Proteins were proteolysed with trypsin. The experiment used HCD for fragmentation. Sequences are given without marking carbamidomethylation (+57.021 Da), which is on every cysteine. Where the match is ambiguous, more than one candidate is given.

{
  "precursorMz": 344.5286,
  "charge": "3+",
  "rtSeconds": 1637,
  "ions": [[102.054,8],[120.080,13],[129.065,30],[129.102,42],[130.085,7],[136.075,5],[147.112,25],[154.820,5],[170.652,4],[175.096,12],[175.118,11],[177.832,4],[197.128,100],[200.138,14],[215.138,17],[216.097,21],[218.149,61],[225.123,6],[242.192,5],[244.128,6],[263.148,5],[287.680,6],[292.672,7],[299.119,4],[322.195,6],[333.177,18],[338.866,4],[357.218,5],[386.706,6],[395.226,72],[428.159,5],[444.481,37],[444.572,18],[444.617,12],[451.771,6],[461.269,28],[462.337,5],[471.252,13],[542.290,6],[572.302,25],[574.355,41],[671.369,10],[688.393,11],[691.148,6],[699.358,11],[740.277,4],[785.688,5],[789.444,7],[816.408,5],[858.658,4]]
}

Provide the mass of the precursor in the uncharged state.
1030.564 Da, found by subtracting 1.00728 from the m/z and multiplying the difference by 3.

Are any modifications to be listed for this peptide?
No, none to report.

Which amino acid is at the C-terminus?
K, lysine.

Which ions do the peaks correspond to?
147.112 [y1 +K], 218.149 [y2 +A], 333.177 [y3 +D], 461.269 [y4 +K], 574.355 [y5 +L], 287.680 [y5(2+)], 688.393 [y6 +N], 789.444 [y7 +T], 395.226 [y7(2+)], 451.771 [y8(2+) +I], 129.102 [y1-H2O], 130.085 [y1-NH3], 200.138 [y2-H2O], 671.369 [y6-NH3], 225.123 [b2-H2O], 102.054 [a1], 215.138 [a2], 216.097 [internal TN], 244.128 [internal KD], 471.252 [internal NLKD]

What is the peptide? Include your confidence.
EITNLKDAK
Reliability: confident, 99%

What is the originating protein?
Early endosome antigen 1 (EEA1, Q15075), residues 1157 to 1165.

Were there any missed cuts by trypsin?
1, C-terminal to K6.

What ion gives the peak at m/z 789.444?
The peak at m/z 789.444 is y7: the last 7 residues (TNLKDAK), charge 1+.